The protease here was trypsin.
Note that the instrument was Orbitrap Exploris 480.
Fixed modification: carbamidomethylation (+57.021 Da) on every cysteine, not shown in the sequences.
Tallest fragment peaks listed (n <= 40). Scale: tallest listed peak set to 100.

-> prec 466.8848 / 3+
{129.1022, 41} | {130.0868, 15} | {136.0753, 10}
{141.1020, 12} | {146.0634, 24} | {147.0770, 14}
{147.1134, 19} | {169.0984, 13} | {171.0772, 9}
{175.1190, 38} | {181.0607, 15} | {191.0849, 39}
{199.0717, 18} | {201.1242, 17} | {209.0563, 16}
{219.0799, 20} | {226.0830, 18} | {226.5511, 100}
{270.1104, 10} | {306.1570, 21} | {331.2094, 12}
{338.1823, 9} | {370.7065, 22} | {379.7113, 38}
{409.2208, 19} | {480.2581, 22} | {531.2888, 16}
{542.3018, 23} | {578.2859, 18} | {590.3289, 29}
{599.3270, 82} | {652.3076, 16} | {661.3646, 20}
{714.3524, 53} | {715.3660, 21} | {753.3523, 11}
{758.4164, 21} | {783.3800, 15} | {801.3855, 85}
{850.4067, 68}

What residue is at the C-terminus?
The residue is arginine (R).

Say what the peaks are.
175.1190 -> y_1 | 338.1823 -> y_2 | 409.2208 -> y_3 | 480.2581 -> y_4 | 652.3076 -> y_6 | 753.3523 -> y_7 | 850.4067 -> y_8 | 578.2859 -> y_11^2 | 226.0830 -> b_2-18 | 306.1570 -> int(PAH) | 136.0753 -> Imm-Y

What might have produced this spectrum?
ENPAHPTGDAAYR
Probability correct: 0.99
Probable co-eluting peptide: MSDGPNGVR, charge 2, m/z 466.72; its peaks: 219.0799 -> b_2 | 331.2094 -> y_3 | 542.3018 -> y_5 | 599.3270 -> y_6 | 714.3524 -> y_7 | 801.3855 -> y_8